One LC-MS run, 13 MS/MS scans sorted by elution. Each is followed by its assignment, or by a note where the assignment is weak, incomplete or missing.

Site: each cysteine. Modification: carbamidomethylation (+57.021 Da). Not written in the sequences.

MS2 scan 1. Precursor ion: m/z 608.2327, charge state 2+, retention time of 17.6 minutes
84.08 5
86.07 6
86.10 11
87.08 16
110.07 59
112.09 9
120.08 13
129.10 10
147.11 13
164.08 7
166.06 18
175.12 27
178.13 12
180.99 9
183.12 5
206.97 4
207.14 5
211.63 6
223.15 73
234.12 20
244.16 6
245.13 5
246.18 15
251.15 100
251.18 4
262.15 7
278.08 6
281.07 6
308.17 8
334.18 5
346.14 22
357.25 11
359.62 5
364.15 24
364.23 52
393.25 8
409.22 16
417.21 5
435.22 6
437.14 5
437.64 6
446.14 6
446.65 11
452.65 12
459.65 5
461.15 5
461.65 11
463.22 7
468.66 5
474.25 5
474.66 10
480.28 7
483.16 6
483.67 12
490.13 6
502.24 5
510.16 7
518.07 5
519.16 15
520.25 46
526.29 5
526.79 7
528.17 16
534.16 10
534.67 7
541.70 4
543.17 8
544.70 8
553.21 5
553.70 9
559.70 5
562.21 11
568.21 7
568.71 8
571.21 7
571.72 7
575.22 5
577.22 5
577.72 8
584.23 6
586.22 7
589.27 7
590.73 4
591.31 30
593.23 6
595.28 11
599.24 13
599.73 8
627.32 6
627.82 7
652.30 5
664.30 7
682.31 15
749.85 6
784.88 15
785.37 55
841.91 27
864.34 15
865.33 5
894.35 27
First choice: LHTESGEFSR plus an iron(III) ion in place of three protons (+52.911 Da), site not determined, 0.90
Peak annotations: 175.12: y1; 262.15: y2; 409.22: y3; 595.28: y5; 682.31: y6; 483.16: y8 2+; 251.15: b2; 245.13: y2-NH3; 520.25: y4-H2O; 664.30: y6-H2O; 543.17: y9-NH3 2+; 334.18: b3-H2O; 468.66: b8-H2O 2+; 223.15: a2; 346.14: EFS-H2O internal; 364.15: EFS internal; 86.10: imm(L/I); 110.07: imm(H); 112.09: imm(R-NH3); 120.08: imm(F)

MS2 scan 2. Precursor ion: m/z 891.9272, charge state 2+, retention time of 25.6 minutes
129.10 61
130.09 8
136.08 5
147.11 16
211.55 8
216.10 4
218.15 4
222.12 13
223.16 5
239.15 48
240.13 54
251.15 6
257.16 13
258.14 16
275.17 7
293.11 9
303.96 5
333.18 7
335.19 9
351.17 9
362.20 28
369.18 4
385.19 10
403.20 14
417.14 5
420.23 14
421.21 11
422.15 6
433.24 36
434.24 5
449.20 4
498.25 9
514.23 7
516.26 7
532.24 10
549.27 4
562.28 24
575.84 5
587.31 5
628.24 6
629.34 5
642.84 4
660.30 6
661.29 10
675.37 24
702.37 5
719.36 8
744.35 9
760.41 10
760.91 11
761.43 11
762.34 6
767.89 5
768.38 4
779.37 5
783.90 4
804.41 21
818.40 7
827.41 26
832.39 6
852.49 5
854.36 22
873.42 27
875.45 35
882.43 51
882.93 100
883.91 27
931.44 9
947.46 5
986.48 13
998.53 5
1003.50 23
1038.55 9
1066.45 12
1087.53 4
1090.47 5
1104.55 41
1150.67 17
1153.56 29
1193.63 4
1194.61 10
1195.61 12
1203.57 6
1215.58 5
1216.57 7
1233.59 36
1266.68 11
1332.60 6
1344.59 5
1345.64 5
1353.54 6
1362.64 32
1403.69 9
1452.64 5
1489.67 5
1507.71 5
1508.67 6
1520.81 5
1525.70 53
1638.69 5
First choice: QKYEETQAELEASQK at M+1, 0.90
Peak annotations: 147.11: y1; 275.17: y2; 362.20: y3; 433.24: y4; 562.28: y5; 675.37: y6; 804.41: y7; 875.45: y8; 1003.50: y9; 1104.55: y10; 1233.59: y11; 1362.64: y12; 1525.70: y13; 827.41: y14 2+; 257.16: b2; 420.23: b3; 549.27: b4; 129.10: y1-H2O; 130.09: y1-NH3; 258.14: y2-NH3; 986.48: y9-NH3; 1087.53: y10-NH3; 1215.58: y11-H2O; 1216.57: y11-NH3; 1508.67: y13-NH3; 818.40: y14-H2O 2+; 239.15: b2-H2O; 240.13: b2-NH3; 403.20: b3-NH3; 532.24: b4-NH3; 660.30: b5-H2O; 661.29: b5-NH3; 1090.47: b9-NH3; 1332.60: b11-NH3; 1489.67: b13-H2O; 882.43: prec-H2O 2+; 882.93: prec-NH3 2+; 216.10: SQ internal; 293.11: YE internal; 421.21: KYE internal; 136.08: imm(Y)

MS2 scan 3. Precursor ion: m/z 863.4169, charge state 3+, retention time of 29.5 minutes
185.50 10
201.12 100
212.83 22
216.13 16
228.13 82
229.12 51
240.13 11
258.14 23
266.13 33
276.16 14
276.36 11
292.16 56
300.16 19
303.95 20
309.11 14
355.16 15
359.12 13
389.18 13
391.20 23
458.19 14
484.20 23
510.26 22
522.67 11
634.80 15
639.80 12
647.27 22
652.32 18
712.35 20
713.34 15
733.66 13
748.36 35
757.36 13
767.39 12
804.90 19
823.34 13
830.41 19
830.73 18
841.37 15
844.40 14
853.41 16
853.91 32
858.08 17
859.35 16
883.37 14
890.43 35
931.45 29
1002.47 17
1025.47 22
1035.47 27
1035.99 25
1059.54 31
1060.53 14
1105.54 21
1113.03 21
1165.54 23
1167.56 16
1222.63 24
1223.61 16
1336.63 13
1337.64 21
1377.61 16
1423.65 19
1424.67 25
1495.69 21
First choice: LNYKPQEEYPDLSKHNNH(ox)M(ox)AK, 0.20 or LNYKPQEEYPDLSKH(ox)NNHM(ox)AK, 0.10
The site of the modification is ambiguous.
Peak annotations, assuming the first: 883.37: y7; 1423.65: y12; 712.35: y12 2+; 1035.47: y17 2+; 228.13: b2; 391.20: b3; 1002.47: b8; 1165.54: b9; 1377.61: b11; 853.41: b14 2+; 1035.99: b17 2+; 201.12: y2-NH3; 300.16: b5-NH3 2+; 844.40: b14-H2O 2+; 484.20: PQEE internal; 853.91: b14 2+ 13C

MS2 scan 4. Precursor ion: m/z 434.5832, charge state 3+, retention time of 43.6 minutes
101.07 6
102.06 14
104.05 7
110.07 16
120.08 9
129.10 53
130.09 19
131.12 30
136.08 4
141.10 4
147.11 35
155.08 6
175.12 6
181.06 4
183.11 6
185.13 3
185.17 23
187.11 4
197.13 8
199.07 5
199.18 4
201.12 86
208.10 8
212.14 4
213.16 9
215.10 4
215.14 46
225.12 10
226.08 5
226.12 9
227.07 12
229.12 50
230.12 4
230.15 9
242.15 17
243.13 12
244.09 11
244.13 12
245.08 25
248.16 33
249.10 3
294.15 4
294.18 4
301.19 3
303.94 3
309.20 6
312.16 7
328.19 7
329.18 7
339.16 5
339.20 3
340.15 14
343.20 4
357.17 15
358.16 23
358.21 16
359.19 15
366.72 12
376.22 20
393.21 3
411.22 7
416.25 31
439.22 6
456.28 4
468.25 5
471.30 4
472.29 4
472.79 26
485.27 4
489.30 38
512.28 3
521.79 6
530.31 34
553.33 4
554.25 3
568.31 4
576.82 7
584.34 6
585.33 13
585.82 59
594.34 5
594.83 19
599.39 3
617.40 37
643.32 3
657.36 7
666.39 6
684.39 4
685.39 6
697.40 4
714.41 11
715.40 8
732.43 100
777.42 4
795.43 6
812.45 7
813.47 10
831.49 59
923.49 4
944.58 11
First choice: LQDLVDKLQTK at M+1, 0.50 or LQ(deam)DLVDKLQTK, 0.40
The 1 Da shift has two readings: isotope or deamidation.
Peak annotations, assuming the first: 147.11: y1; 248.16: y2; 376.22: y3; 489.30: y4; 617.40: y5; 309.20: y5 2+; 732.43: y6; 366.72: y6 2+; 831.49: y7; 416.25: y7 2+; 944.58: y8; 472.79: y8 2+; 530.31: y9 2+; 594.34: y10 2+; 242.15: b2; 357.17: b3; 812.45: b7; 129.10: y1-H2O; 130.09: y1-NH3; 230.15: y2-H2O; 358.21: y3-H2O; 359.19: y3-NH3; 471.30: y4-H2O; 599.39: y5-H2O; 714.41: y6-H2O; 715.40: y6-NH3; 521.79: y9-NH3 2+; 585.33: y10-H2O 2+; 585.82: y10-NH3 2+; 225.12: b2-NH3; 339.16: b3-H2O; 340.15: b3-NH3; 795.43: b7-NH3; 329.18: a3; 185.17: LV-CO internal; 187.11: VD-CO internal; 201.12: DL-CO internal; 213.16: LV internal; 215.10: VD internal; 229.12: DL internal; 244.09: QD internal; 244.13: DK internal; 328.19: DLV internal; 343.20: VDK internal; 456.28: LVDK internal; 485.27: DKLQ internal; 101.07: imm(Q)

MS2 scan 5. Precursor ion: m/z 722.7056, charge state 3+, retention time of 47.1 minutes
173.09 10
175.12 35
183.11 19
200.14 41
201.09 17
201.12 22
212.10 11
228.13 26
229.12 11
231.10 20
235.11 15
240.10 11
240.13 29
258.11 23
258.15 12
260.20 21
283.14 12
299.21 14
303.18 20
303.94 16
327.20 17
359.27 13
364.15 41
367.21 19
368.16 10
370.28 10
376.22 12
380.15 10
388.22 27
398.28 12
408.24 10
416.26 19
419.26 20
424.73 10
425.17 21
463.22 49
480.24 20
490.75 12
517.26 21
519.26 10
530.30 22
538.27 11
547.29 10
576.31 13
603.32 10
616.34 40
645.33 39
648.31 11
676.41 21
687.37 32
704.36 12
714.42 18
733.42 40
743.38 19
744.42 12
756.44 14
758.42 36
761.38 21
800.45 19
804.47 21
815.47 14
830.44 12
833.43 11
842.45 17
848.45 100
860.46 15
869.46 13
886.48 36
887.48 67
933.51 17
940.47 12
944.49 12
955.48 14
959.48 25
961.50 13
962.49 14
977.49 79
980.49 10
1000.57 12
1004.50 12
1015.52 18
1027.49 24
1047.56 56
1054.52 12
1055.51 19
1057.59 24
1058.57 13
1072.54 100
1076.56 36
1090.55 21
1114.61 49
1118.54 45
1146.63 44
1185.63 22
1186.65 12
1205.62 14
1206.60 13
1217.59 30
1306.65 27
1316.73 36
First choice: EKGADFLVTEVEN(deam)GGSLGSKK, 0.99
Peak annotations: 419.26: y4; 733.42: y8; 367.21: y8 2+; 848.45: y9; 424.73: y9 2+; 977.49: y10; 1076.56: y11; 1205.62: y12; 1306.65: y13; 833.43: y16 2+; 258.15: b2; 648.31: b6; 761.38: b7; 860.46: b8; 961.50: b9; 1090.55: b10; 830.44: y9-H2O; 959.48: y10-H2O; 480.24: y10-H2O 2+; 240.13: b2-H2O; 743.38: b7-H2O; 842.45: b8-H2O; 944.49: b9-NH3; 1072.54: b10-H2O

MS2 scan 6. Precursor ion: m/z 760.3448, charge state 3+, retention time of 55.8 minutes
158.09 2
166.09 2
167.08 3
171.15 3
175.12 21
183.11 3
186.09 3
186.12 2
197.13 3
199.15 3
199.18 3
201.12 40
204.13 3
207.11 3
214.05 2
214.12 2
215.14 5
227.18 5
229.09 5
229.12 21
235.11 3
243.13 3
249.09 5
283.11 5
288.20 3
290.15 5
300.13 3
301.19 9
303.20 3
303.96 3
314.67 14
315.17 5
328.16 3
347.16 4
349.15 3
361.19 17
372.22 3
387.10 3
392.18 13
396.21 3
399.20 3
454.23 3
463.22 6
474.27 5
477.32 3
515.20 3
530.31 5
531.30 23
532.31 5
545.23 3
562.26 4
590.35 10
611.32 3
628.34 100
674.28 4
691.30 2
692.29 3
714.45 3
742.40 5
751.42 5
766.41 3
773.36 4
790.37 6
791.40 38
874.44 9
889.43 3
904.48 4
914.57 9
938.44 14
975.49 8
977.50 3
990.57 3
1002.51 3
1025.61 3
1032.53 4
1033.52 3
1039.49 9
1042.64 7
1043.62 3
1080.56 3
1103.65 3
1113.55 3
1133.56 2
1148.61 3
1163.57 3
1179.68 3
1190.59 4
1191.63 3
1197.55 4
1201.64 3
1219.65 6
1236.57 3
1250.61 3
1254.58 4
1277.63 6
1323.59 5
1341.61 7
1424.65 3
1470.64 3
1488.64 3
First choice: unknown

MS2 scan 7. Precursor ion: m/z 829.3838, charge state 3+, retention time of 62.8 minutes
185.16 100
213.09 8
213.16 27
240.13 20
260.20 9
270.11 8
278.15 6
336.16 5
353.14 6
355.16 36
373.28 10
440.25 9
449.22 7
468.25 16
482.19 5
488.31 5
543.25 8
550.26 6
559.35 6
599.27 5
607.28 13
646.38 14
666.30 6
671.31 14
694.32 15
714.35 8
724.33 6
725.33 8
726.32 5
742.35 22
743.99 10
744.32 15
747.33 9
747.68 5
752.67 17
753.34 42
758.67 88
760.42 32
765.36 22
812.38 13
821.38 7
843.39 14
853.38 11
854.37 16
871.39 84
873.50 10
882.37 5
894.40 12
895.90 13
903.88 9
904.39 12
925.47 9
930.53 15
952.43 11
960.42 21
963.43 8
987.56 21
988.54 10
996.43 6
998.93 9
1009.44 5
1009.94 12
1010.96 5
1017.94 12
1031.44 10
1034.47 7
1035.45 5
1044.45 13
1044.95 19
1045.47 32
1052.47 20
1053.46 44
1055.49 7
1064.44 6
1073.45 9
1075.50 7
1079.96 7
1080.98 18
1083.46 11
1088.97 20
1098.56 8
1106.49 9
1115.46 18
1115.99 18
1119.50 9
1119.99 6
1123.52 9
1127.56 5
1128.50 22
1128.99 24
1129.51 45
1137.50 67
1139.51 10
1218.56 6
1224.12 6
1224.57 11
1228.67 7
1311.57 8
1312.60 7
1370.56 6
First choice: VIPAADLSEQISTAGTEASGTGNMK, carrying a calcium ion in place of two protons (+37.947 Da) at an undetermined site, 0.90
Peak annotations: 278.15: y2; 449.22: y4; 550.26: y5; 607.28: y6; 694.32: y7; 765.36: y8; 894.40: y9; 1052.47: y11; 1123.52: y12; 1224.57: y13; 1311.57: y14; 903.88: y18 2+; 960.42: y19 2+; 1017.94: y20 2+; 1053.46: y21 2+; 1088.97: y22 2+; 1137.50: y23 2+; 758.67: y23 3+; 213.16: b2; 747.33: y8-H2O; 1034.47: y11-H2O; 1035.45: y11-NH3; 1106.49: y12-NH3; 1009.44: y20-NH3 2+; 1044.45: y21-H2O 2+; 1044.95: y21-NH3 2+; 1079.96: y22-H2O 2+; 1128.50: y23-H2O 2+; 1128.99: y23-NH3 2+; 1045.47: b10-NH3; 185.16: a2; 240.13: PAA internal; 355.16: PAAD internal; 468.25: PAADL internal; 904.39: y18 2+ 13C; 1009.94: y20-NH3 2+ 13C

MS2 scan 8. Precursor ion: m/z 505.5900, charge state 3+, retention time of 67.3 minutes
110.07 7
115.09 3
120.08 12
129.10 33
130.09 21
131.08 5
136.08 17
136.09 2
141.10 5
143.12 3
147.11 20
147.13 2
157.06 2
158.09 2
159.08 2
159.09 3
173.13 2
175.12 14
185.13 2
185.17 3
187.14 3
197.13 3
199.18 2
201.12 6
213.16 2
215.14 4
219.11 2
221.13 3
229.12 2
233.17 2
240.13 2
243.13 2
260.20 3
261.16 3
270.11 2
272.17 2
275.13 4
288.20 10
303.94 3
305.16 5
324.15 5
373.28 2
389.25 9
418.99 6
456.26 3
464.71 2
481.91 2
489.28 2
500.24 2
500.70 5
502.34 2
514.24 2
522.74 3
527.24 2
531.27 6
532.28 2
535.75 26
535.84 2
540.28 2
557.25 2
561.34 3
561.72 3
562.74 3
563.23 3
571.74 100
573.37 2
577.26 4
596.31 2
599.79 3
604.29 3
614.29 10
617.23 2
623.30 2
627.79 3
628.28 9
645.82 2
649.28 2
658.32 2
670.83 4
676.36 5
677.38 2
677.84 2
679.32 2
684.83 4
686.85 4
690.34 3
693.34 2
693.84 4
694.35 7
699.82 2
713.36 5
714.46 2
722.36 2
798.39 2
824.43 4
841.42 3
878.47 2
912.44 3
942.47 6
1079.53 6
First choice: AAYLQGLNSADLLK plus a potassium ion in place of a proton (+37.956 Da), site not determined, 0.40
Peak annotations: 147.11: y1; 260.20: y2; 373.28: y3; 187.14: y3 2+; 798.39: y7; 686.85: y12 2+; 722.36: y13 2+; 481.91: y13 3+; 129.10: y1-H2O; 130.09: y1-NH3; 1079.53: y10-NH3; 596.31: y11-H2O 2+; 677.84: y12-H2O 2+; 713.36: y13-H2O 2+; 115.09: a2; 136.08: imm(Y)

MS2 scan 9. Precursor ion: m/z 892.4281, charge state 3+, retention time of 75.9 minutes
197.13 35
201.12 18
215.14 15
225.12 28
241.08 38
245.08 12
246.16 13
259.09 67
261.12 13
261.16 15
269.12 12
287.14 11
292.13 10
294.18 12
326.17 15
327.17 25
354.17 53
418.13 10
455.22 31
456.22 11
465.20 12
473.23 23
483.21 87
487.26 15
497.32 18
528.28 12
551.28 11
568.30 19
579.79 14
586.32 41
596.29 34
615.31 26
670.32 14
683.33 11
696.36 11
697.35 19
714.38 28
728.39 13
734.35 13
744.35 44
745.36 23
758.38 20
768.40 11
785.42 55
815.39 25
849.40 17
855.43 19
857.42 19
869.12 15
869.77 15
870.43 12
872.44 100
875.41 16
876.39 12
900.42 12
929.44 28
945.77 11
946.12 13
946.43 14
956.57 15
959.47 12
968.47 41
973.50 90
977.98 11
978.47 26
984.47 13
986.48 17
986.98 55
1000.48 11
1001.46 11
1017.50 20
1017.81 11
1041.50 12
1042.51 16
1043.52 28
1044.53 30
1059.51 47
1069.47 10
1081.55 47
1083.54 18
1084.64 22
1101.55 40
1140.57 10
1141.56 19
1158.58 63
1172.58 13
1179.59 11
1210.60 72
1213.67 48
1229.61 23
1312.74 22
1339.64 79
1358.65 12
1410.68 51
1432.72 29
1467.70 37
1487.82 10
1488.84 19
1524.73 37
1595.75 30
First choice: ESKWTKM(ox)FFGEGQASLSFSHLNK, 0.25 or EEETLDTIKQYYVLCNNREEK at M+1, 0.10
Different peptides fit this precursor.
Peak annotations, assuming the first: 261.16: y2; 327.17: b3-H2O

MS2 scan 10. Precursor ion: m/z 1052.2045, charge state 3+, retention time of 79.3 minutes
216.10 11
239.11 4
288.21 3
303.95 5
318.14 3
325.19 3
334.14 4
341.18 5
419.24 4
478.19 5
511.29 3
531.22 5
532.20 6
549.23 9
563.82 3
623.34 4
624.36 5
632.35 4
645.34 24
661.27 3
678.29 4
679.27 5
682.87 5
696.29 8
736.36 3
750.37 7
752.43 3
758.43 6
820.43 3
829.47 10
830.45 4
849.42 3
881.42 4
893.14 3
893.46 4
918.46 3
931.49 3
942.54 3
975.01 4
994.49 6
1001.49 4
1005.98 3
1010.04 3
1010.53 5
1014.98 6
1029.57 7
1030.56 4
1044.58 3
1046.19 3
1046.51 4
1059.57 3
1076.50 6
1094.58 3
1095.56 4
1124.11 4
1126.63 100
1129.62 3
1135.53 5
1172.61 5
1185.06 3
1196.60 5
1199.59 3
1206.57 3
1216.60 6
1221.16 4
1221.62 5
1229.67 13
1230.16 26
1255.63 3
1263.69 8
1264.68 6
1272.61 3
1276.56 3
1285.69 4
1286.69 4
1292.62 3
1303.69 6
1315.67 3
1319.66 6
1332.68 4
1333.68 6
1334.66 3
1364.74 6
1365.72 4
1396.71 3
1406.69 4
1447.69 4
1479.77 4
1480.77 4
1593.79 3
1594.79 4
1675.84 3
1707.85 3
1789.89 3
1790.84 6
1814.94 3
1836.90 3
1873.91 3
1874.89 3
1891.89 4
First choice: TNFDAFPDKVAIQLN(deam)DTHPSLAIPELMR, 0.90 or TNFDAFPDKVAIQ(deam)LNDTHPSLAIPELMR, 0.05
The site of the modification is ambiguous.
Peak annotations, assuming the first: 419.24: y3; 645.34: y5; 758.43: y6; 829.47: y7; 942.54: y8; 1029.57: y9; 1126.63: y10; 563.82: y10 2+; 1263.69: y11; 632.35: y11 2+; 1364.74: y12; 682.87: y12 2+; 1479.77: y13; 1594.79: y14; 1707.85: y15; 918.46: y16 2+; 975.01: y17 2+; 1010.53: y18 2+; 1124.11: y20 2+; 1230.16: y22 2+; 1303.69: y23 2+; 1396.71: y25 2+; 931.49: y25 3+; 216.10: b2; 478.19: b4; 549.23: b5; 696.29: b6; 1135.53: b10; 1206.57: b11; 1319.66: b12; 1675.84: b15; 1790.84: b16; 1891.89: b17; 1014.98: b18 2+; 1255.63: b23 2+; 623.34: y11-H2O 2+; 1172.61: y21-H2O 2+; 1221.16: y22-H2O 2+; 1221.62: y22-NH3 2+; 531.22: b5-H2O; 532.20: b5-NH3; 678.29: b6-H2O; 679.27: b6-NH3; 1873.91: b17-H2O; 1874.89: b17-NH3; 1005.98: b18-H2O 2+; 1046.19: prec-H2O 3+; 1046.51: prec-NH3 3+; 239.11: TH internal; 334.14: FDA internal; 341.18: PDK internal; 511.29: PDKVA internal; 1480.77: y13 13C

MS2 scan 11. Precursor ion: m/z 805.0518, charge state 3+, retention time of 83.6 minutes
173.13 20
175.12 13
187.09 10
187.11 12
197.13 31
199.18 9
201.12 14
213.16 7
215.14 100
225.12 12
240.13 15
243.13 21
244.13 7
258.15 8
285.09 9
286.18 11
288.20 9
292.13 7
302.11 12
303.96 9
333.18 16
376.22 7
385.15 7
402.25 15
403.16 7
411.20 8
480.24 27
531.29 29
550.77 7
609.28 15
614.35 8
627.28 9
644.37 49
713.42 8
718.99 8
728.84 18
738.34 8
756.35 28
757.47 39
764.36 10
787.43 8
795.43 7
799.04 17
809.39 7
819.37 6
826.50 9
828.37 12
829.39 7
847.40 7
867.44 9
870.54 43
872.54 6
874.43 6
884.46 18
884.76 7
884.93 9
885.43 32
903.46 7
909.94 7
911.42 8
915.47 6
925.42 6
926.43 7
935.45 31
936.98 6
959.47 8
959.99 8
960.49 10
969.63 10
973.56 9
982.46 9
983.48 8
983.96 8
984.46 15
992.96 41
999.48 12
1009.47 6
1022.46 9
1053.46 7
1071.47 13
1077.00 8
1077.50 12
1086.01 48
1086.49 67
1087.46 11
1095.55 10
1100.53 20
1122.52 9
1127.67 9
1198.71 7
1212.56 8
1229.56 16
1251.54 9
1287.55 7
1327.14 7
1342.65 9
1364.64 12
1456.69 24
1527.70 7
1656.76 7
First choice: ELWDTLYQLETDKFEFGEK + a sodium ion in place of a proton (+21.982 Da) (site open), 0.90
Peak annotations: 333.18: y3; 480.24: y4; 609.28: y5; 756.35: y6; 884.46: y7; 999.48: y8; 1100.53: y9; 550.77: y9 2+; 1251.54: y10; 1364.64: y11; 828.37: y13 2+; 884.93: y14 2+; 935.45: y15 2+; 992.96: y16 2+; 1086.01: y17 2+; 243.13: b2; 829.39: b13 2+; 258.15: y2-H2O; 738.34: y6-H2O; 867.44: y7-NH3; 982.46: y8-NH3; 819.37: y13-H2O 2+; 926.43: y15-H2O 2+; 983.96: y16-H2O 2+; 984.46: y16-NH3 2+; 1077.00: y17-H2O 2+; 1077.50: y17-NH3 2+; 225.12: b2-H2O; 411.20: b3-H2O; 627.28: b5-H2O; 215.14: a2; 799.04: prec-H2O 3+; 385.15: WDT-H2O internal; 403.16: WDT internal

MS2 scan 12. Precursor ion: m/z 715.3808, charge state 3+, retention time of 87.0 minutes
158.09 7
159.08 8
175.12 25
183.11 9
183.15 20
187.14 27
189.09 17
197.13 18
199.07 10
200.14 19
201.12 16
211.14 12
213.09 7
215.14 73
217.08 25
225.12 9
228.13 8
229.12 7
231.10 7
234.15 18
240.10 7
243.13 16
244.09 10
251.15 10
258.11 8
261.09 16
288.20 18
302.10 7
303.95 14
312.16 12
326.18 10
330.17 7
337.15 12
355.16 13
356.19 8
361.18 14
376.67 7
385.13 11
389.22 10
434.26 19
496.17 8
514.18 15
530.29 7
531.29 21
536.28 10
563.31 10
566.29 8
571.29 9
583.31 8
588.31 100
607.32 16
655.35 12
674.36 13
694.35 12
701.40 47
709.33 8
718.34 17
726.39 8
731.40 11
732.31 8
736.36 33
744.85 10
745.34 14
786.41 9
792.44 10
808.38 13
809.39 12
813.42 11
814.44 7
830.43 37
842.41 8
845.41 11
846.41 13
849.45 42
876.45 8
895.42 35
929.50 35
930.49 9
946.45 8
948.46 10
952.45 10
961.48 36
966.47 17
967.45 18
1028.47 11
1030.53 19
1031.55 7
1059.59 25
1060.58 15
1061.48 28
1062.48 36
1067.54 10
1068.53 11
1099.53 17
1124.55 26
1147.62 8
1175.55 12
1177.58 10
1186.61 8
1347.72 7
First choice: TLEDQIISANPLLEAFGNAK, 0.90
Peak annotations: 389.22: y4; 536.28: y5; 607.32: y6; 736.36: y7; 849.45: y8; 1059.59: y10; 530.29: y10 2+; 215.14: b2; 200.14: y2-H2O; 201.12: y2-NH3; 197.13: b2-H2O; 326.18: b3-H2O; 1067.54: b10-H2O; 1068.53: b10-NH3; 187.14: a2

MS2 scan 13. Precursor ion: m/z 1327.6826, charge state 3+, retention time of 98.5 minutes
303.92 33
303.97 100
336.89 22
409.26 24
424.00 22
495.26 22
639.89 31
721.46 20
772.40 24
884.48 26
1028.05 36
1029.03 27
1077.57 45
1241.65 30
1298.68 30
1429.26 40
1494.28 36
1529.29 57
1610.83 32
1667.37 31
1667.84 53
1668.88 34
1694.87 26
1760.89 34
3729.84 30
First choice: VFQSNANYAEN(deam)FIQSIVSTVEPALRQEATLVVGGDGR, 0.60 or VFQSNANYAENFIQ(deam)SIVSTVEPALRQEATLVVGGDGR, 0.25
The site of the modification is ambiguous.
Peak annotations, assuming the first: 884.48: y17 2+; 1028.05: y20 2+; 1077.57: y21 2+; 1241.65: y24 2+; 1429.26: y27 2+; 1529.29: y29 2+; 1610.83: y30 2+; 1667.84: y31 2+; 1760.89: b32 2+; 1694.87: y32-NH3 2+

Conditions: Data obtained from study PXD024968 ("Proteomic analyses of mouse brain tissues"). The sample derives from Mus musculus. Enzymatic digestion was performed using trypsin. The measurements used Q Exactive HF as the mass spectrometer and HCD for fragmentation.